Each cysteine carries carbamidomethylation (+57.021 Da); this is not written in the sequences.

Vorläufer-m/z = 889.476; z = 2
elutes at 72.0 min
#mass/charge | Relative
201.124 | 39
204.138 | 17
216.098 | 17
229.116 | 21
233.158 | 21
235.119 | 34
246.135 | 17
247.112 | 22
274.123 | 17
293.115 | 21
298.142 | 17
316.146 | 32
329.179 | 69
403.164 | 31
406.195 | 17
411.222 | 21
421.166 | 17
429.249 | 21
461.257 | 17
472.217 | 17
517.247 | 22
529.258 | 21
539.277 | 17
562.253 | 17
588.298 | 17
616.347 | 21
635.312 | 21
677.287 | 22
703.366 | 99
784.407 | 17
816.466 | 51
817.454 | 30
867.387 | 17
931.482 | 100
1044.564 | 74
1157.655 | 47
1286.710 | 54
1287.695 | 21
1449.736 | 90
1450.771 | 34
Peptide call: SIQYELIDISVGGEVR, probability 0.90
Molecular formula: C78H128N20O27; Theoretical neutral mass: 1776.9258 Da; Explained intensity: 55%; Observed mass: 1776.937 Da
Annotation:
931.482	y9
703.366	y7
1449.736	y13
1044.564	y10
329.179	b3
1286.710	y12
816.466	y8
1157.655	y11
201.124	b2
229.116	internal-ID
293.115	internal-YE
616.347	y6
406.195	internal-YEL

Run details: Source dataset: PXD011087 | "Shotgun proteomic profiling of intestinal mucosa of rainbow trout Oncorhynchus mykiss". Organism of origin: Oncorhynchus mykiss. Sample details: material: posterior intestinal mucosa; treatment: Yersinia ruckeri biotype 2 (A7959-11) bath exposure; time: 3 days post exposure; extract: FASP tryptic digest. The peptides come from proteins digested with trypsin. Analysis was carried out on TripleTOF 5600.